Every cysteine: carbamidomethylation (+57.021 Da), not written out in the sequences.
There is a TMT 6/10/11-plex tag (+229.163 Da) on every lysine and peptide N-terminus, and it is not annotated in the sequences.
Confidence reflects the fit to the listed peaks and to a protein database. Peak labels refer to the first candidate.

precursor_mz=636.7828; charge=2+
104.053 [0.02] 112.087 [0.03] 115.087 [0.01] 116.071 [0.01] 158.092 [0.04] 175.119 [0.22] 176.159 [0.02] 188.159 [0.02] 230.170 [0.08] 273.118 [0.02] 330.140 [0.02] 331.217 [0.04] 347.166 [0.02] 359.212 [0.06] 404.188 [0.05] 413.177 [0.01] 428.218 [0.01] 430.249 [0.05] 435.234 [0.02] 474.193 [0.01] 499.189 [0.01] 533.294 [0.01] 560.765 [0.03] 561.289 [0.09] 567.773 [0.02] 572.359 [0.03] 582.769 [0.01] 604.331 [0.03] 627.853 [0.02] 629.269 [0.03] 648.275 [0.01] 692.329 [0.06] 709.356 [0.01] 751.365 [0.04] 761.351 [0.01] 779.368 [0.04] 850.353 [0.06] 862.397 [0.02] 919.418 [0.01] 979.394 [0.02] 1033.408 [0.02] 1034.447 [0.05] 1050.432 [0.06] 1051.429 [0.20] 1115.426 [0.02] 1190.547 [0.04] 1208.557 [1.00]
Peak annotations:
175.119 y1 +R
347.166 y3 +GD
359.212 b1 +E
430.249 b2 +A
561.289 b3 +M
692.329 b4 +M
779.368 b5 +S
158.092 y1-NH3
273.118 y2-NH3
330.140 y3-NH3
648.275 y6-CH4SO
850.353 y8-CH4SO
761.351 b5-H2O
862.397 b6-CH4SO
919.418 b7-CH4SO
1034.447 b8-CH4SO
331.217 a1
533.294 a3
751.365 a5
104.053 imm M
112.087 imm R-NH3
230.170 cleaved tag
Proposed peptide: EAMMSM[Oxidation]GDR
ID confidence: secure, 99%
Molecular formula: C46[13C]4H86N13[15N]O18S3
Monoisotopic mass: 1271.5511 Da
Backbone bonds with an ion: 7 of 8
Observed mass: 1271.551 Da
Order not shown by the fragments: G7-D8

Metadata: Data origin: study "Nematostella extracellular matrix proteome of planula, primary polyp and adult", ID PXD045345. Biological source: Nematostella vectensis. The digestion used trypsin. Note that the instrument was Q Exactive.